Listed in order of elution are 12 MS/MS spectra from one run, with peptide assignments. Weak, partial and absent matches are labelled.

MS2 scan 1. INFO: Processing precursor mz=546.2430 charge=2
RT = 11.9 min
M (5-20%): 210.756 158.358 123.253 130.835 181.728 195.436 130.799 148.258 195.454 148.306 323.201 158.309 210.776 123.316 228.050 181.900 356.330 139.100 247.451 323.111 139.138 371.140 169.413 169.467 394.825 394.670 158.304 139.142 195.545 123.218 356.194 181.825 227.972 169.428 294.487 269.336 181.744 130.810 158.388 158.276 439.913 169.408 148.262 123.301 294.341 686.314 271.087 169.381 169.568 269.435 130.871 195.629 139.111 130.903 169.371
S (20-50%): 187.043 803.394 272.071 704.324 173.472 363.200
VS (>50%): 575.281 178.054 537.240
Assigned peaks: 363.200: y3, 575.281: y5, 704.324: y6, 803.394: y7, 686.314: y6-H2O, 271.087: b2-H2O, 272.071: b2-NH3, 371.140: b3-NH3, 537.240: p-H2O(2+)
Top candidate: QC(cam)VEPDSTR
Estimated confidence: almost certain, 99%
Lower-ranked matches: none
Modified residues: carbamidomethylation on C2; Formula: C42H70N14O18S; Protein match: Hydrazine synthase subunit alpha (kuste2861, Q1Q0T2); Stretches of unproven order: Q1-C2, P5-D6, S7-R9

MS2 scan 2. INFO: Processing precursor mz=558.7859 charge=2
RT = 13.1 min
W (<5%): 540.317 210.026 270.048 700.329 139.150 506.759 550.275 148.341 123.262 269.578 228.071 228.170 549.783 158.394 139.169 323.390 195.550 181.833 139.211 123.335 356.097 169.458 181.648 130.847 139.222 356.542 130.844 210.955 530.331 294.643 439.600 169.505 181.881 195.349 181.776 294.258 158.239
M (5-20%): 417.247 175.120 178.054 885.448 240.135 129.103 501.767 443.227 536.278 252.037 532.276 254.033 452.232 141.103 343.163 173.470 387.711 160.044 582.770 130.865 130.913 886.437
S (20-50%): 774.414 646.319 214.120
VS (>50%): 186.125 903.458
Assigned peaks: 175.120: y1, 417.247: y3, 532.276: y4, 646.319: y5, 774.414: y6, 387.711: y6(2+), 903.458: y7, 452.232: y7(2+), 501.767: y8(2+), 214.120: b2, 343.163: b3, 700.329: b6, 885.448: y7-H2O, 886.437: y7-NH3, 443.227: y7-H2O(2+), 186.125: a2, 549.783: p-H2O(2+), 550.275: p-NH3(2+)
Top candidate: (cam)-GVEKNDLER
Estimated confidence: more likely than not, 80%
Lower-ranked matches: none

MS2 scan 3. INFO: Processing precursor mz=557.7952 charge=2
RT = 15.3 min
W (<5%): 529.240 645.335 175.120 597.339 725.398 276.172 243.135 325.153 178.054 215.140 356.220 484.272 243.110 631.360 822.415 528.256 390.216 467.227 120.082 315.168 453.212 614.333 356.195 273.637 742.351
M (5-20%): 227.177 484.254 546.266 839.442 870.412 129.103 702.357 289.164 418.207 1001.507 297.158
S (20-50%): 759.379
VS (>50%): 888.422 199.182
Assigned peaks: 175.120: y1, 289.164: y3, 418.207: y4, 546.266: y5, 273.637: y5(2+), 645.335: y6, 702.357: y7, 759.379: y8, 888.422: y9, 1001.507: y10, 227.177: b2, 356.220: b3, 528.256: y5-H2O, 529.240: y5-NH3, 742.351: y8-NH3, 870.412: y9-H2O, 199.182: a2, 215.140: IE-CO internal, 243.135: IE internal
Top candidate: LIEGGVQEGGR
Estimated confidence: almost certain, 99%
Lower-ranked matches: none
Modified residues: none; Formula: C46H79N15O17; Stretches of unproven order: none

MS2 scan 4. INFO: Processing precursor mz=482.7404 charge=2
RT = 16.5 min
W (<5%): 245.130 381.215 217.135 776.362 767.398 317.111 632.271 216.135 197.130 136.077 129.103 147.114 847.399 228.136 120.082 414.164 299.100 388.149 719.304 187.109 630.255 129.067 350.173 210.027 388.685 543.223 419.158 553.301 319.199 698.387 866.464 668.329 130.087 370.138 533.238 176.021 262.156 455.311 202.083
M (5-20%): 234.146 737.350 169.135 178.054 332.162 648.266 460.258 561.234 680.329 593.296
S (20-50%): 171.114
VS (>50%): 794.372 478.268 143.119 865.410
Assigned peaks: 147.114: y1, 234.146: y2, 381.215: y3, 478.268: y4, 593.296: y5, 680.329: y6, 737.350: y7, 794.372: y8, 865.410: y9, 171.114: b2, 228.136: b3, 129.103: y1-H2O, 130.087: y1-NH3, 216.135: y2-H2O, 460.258: y4-H2O, 776.362: y8-H2O, 388.685: y8-H2O(2+), 847.399: y9-H2O, 143.119: a2, 129.067: AG internal, 202.083: GGS internal, 217.135: PF-CO internal, 245.130: PF internal, 317.111: GGSD internal, 332.162: PFS internal, 120.082: Imm-F
Top candidate: VAGGSDPFSK
Estimated confidence: almost certain, 99%
Lower-ranked matches: none
Modified residues: none; Formula: C42H65N11O15; Protein match: 3-oxoacyl-[acyl-carrier-protein] synthase 2 (fabF, Q1Q2X4); Stretches of unproven order: none

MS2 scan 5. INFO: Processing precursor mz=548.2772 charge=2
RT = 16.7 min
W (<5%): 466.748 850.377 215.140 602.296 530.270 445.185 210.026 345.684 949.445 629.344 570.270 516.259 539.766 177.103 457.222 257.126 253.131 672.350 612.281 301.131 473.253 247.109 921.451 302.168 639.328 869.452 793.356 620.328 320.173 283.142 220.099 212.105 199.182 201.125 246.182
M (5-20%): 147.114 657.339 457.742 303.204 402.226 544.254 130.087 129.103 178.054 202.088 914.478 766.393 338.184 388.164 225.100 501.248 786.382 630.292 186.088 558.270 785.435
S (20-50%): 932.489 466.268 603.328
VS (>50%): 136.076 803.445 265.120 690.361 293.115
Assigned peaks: 147.114: y1, 246.182: y2, 303.204: y3, 466.268: y4, 603.328: y5, 302.168: y5(2+), 690.361: y6, 345.684: y6(2+), 803.445: y7, 402.226: y7(2+), 932.489: y8, 466.748: y8(2+), 293.115: b2, 630.292: b5, 793.356: b6, 850.377: b7, 949.445: b8, 129.103: y1-H2O, 130.087: y1-NH3, 672.350: y6-H2O, 785.435: y7-H2O, 914.478: y8-H2O, 457.742: y8-H2O(2+), 612.281: b5-H2O, 265.120: a2, 602.296: a5, 921.451: a8, 539.766: p-NH3(2+), 201.125: IS internal, 225.100: SH internal, 301.131: HY internal, 320.173: ISH-H2O internal, 338.184: ISH internal, 388.164: SHY internal, 445.185: SHYG internal, 457.222: HYGV internal, 501.248: ISHY internal, 136.076: Imm-Y
Top candidate: YEISHYGVK
Estimated confidence: almost certain, 99%
Lower-ranked matches: none
Modified residues: none; Formula: C51H74N12O15; Protein match: Serine hydroxymethyltransferase (glyA, A0A2C9CE24); Stretches of unproven order: none

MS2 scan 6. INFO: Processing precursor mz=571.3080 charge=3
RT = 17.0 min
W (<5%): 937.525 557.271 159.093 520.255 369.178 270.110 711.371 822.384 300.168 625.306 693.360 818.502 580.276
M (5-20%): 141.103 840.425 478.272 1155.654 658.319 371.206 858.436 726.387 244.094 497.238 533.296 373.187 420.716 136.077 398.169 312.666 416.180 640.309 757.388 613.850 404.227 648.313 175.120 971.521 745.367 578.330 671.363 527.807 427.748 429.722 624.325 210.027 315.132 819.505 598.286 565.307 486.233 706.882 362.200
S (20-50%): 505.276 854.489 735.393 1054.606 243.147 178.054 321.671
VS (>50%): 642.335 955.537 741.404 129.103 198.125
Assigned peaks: 175.120: y1, 404.227: y3, 505.276: y4, 642.335: y5, 321.671: y5(2+), 741.404: y6, 854.489: y7, 427.748: y7(2+), 955.537: y8, 478.272: y8(2+), 1054.606: y9, 527.807: y9(2+), 1155.654: y10, 578.330: y10(2+), 613.850: y11(2+), 671.363: y12(2+), 706.882: y13(2+), 735.393: y14(2+), 533.296: y15(3+), 243.147: b2, 300.168: b3, 371.206: b4, 486.233: b5, 557.271: b6, 658.319: b7, 757.388: b8, 858.436: b9, 429.722: b9(2+), 971.521: b10, 624.325: y5-H2O, 625.306: y5-NH3, 312.666: y5-H2O(2+), 362.200: y6-H2O(2+), 937.525: y8-H2O, 726.387: y14-H2O(2+), 640.309: b7-H2O, 840.425: b9-H2O, 420.716: b9-H2O(2+), 565.307: p-H2O(3+), 244.094: GAD internal, 315.132: GADA internal
Top candidate: (cam)-GKGADATVTIVHTQTR
Estimated confidence: about even, 60%
Lower-ranked matches: GK(cam)GADATVTIVHTQTR (less likely, 10%)
The site of the modification is ambiguous.

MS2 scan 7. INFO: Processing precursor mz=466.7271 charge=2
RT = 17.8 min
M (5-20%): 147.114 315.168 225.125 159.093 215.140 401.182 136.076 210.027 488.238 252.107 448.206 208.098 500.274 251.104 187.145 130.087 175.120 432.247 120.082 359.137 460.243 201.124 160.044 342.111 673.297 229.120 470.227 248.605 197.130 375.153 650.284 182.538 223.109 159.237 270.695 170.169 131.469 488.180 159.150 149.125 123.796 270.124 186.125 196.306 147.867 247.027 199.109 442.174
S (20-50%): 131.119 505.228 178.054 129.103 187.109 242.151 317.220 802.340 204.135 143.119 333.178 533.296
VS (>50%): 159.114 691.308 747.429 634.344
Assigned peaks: 147.114: y1, 204.135: y2, 333.178: y3, 448.206: y4, 505.228: y5, 691.308: y6, 242.151: b2, 129.103: y1-H2O, 130.087: y1-NH3, 186.125: y2-H2O, 187.109: y2-NH3, 315.168: y3-H2O, 673.297: y6-H2O, 802.340: y7-NH3, 401.182: y7-H2O(2+), 225.125: b2-NH3, 359.137: WGD internal, 488.180: WGDE internal, 159.093: Imm-W
Top candidate: LQWGDEGK
Estimated confidence: almost certain, 99%
Lower-ranked matches: none
Modified residues: none; Formula: C41H61N11O14; Protein match: Adenylosuccinate synthetase (purA, Q1PYE7); Stretches of unproven order: L1-Q2

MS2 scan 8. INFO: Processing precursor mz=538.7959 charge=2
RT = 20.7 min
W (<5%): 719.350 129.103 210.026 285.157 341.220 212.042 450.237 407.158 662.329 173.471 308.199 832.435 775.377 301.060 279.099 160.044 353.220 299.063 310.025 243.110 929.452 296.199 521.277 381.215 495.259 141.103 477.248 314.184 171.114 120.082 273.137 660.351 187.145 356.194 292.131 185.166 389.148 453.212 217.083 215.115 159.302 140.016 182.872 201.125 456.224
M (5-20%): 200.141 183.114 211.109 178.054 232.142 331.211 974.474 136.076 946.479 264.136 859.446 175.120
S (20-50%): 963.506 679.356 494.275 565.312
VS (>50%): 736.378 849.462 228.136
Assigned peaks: 175.120: y1, 232.142: y2, 331.211: y3, 494.275: y4, 565.312: y5, 679.356: y6, 736.378: y7, 849.462: y8, 963.506: y9, 228.136: b2, 341.220: b3, 215.115: y2-NH3, 314.184: y3-NH3, 477.248: y4-NH3, 662.329: y6-NH3, 719.350: y7-NH3, 832.435: y8-NH3, 946.479: y9-NH3, 211.109: b2-NH3, 381.215: b4-NH3, 495.259: b5-NH3, 200.141: a2, 171.114: LG internal, 243.110: GNA internal, 285.157: NLG internal, 356.194: LGNA internal, 136.076: Imm-Y
Top candidate: INLGNAYVGR
Estimated confidence: almost certain, 99%
Lower-ranked matches: none
Modified residues: none; Formula: C47H77N15O14; Protein match: Ribose-phosphate pyrophosphokinase (PrsA, Q1Q7H2); Stretches of unproven order: none

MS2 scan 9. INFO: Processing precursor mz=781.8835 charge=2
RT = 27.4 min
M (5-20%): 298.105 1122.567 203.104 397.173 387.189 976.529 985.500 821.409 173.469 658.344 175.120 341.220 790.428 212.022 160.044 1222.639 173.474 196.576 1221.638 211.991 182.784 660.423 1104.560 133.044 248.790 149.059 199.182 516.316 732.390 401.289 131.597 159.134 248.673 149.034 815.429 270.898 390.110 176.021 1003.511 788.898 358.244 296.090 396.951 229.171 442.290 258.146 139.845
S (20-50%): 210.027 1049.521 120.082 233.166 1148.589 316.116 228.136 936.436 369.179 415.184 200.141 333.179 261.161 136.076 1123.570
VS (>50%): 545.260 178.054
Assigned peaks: 333.179: y2, 545.260: y4, 658.344: y5, 821.409: y6, 936.436: y7, 1049.521: y8, 1148.589: y9, 316.116: b3, 415.184: b4, 298.105: b3-H2O, 397.173: b4-H2O, 387.189: a4, 136.076: Imm-Y
Top candidate: EADVVLDYLPDE(cam)K
Estimated confidence: about even, 45%
Lower-ranked matches: EADVVLDYLPD(cam)EK (less likely, 25%)
The site of the modification is ambiguous.

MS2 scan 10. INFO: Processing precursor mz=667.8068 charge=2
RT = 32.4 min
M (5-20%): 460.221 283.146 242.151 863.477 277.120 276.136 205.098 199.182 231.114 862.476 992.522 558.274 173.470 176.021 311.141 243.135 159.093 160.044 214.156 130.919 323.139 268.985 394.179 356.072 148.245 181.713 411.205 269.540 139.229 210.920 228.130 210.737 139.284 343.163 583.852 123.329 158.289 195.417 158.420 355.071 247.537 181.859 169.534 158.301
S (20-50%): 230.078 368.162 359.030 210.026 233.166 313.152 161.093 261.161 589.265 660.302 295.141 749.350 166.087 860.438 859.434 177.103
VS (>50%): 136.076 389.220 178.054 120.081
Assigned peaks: 161.093: y2, 749.350: y7, 205.098: b2, 368.162: b3, 177.103: a2, 295.141: PSQ-H2O internal, 313.152: PSQ internal, 460.221: PSQF internal, 589.265: PSQFE internal, 660.302: PSQFEA internal, 120.081: Imm-F, 136.076: Imm-Y
Top candidate: GFYFAPSQFEAA
Estimated confidence: less likely, 25%
Lower-ranked matches: none

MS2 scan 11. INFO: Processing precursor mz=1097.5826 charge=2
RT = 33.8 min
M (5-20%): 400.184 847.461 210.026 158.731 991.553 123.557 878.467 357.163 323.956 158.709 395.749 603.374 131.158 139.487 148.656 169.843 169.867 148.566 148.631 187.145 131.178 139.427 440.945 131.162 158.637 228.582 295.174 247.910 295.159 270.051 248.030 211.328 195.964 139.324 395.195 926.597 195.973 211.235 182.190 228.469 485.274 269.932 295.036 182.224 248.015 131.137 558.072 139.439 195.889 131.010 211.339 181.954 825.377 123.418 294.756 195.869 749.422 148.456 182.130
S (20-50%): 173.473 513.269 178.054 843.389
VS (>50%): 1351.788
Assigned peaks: 603.374: y5, 926.597: y8, 1351.788: y12, 843.389: b8, 825.377: b8-H2O
Top candidate: SDQPSTNIPVDNPLIEIITK
Estimated confidence: about even, 55%
Lower-ranked matches: none

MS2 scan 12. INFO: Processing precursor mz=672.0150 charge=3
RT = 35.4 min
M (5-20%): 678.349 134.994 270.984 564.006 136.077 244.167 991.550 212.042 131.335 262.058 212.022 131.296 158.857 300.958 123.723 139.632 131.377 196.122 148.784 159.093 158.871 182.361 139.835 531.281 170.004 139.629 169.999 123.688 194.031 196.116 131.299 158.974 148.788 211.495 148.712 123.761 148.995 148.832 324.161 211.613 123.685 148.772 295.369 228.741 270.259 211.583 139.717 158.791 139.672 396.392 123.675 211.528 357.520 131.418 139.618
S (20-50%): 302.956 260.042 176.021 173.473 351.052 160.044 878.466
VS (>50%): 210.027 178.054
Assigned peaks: 244.167: y2, 531.281: y5, 678.349: y6, 878.466: y8, 991.550: y9, 136.077: Imm-Y
Top candidate: FGGTAGNIAYALSLFGETPK
Estimated confidence: highly likely, 85%
Lower-ranked matches: none
Modified residues: none; Formula: C93H140N22O28; Protein match: Putative ribokinase RbsK (rbsK, Q1PYW4); Stretches of unproven order: F1-A11, S13-L14, G16-T18, P19-K20

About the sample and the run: Organism: Candidatus Kuenenia stuttgartensis. Sample details: run type: fraction series; strain: CSTR1; material: cell extract; extract: size exclusion fraction F17 (0.5 mL); fraction: F17. Digest: trypsin. Tandem mass spectra were obtained on Orbitrap Fusion by means of HCD fragmentation.